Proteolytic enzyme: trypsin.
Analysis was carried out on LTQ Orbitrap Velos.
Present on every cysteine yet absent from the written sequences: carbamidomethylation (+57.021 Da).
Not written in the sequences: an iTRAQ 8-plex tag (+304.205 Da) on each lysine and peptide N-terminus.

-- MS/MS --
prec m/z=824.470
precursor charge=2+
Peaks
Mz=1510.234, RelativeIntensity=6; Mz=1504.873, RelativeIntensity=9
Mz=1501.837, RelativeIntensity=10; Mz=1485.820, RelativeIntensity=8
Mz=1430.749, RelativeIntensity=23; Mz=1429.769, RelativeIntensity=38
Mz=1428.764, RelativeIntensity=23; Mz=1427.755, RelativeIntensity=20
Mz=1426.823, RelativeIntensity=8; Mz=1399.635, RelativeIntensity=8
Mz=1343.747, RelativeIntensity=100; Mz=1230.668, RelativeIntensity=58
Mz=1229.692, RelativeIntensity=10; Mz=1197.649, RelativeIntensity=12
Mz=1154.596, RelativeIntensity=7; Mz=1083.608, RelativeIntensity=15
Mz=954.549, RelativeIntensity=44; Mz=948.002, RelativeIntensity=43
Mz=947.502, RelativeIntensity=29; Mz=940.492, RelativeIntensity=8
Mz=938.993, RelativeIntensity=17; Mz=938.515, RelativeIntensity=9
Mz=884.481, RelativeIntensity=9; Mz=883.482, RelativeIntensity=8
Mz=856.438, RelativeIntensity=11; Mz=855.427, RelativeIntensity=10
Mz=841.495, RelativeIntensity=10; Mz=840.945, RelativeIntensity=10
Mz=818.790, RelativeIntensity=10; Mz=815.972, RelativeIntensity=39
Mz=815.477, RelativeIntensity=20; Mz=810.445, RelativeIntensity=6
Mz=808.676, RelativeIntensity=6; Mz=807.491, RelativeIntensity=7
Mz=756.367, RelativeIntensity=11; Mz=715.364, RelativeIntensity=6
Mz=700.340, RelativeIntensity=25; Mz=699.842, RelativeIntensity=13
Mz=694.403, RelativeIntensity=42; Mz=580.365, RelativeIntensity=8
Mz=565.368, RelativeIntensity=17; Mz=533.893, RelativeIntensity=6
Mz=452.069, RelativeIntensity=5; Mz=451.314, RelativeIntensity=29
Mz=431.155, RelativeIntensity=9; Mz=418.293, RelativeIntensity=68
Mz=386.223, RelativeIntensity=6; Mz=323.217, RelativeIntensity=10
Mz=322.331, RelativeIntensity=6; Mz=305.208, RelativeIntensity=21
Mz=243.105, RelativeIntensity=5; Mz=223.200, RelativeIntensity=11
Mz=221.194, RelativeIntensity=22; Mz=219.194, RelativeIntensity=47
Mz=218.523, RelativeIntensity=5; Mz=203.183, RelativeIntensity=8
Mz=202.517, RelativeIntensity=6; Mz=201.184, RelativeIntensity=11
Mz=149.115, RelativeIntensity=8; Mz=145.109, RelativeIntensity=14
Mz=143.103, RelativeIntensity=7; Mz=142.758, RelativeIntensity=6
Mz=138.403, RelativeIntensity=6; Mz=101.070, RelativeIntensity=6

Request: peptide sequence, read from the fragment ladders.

The neutral mass of the precursor (m/z 824.470, 2+) is 1646.925 Da.

y series read C-terminus first; origin at water plus a proton (19.018):
y1 451.314: +432.296 = K(+304.21)
y2 580.365: +129.051 = E
y4 807.491: +227.126 = possibly A + R, or L/I + N, or Q + V (order not shown)
y6 1083.608: +276.117 = possibly E + F (order not shown)
y7 1230.668: +147.060 = F
Step from the last y ion to MH+: 417.26 = L/I with the terminal +304.21

In the b series, reading runs from the N-terminus and begins at a proton (1.007):
b1 418.293: +417.286 = L/I with the terminal +304.21
b2 565.368: +147.075 = F
b3 694.403: +129.035 = E
b5 954.549: +260.146 = possibly F + L/I (order not shown)
b7 1197.649: +243.100 = possibly D + Q, or E + N, or G + W (order not shown)
Last b ion to MH+ minus water: 432.27 = K(+304.21)

From b 694.403, y 807.491 and the neutral mass: 147.05 = F
From b 954.549, y 807.491 and the neutral mass: 113.10 = L/I
From b 954.549, y 580.365 and the neutral mass: 114.03 = N

We match the spectrum to LFEFLNEK, calculated mass 1646.949 Da. The ladders do not distinguish L from I.

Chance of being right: 90%
Ions assigned: b1+ 418.293, y7+ 1230.668, b5+ 954.549, b3+ 694.403, prec-NH3++ 815.972, y1+ 451.314, prec-H2O++ 815.477, b2+ 565.368, y6+ 1083.608, b7+ 1197.649, y2+ 580.365, y4+ 807.491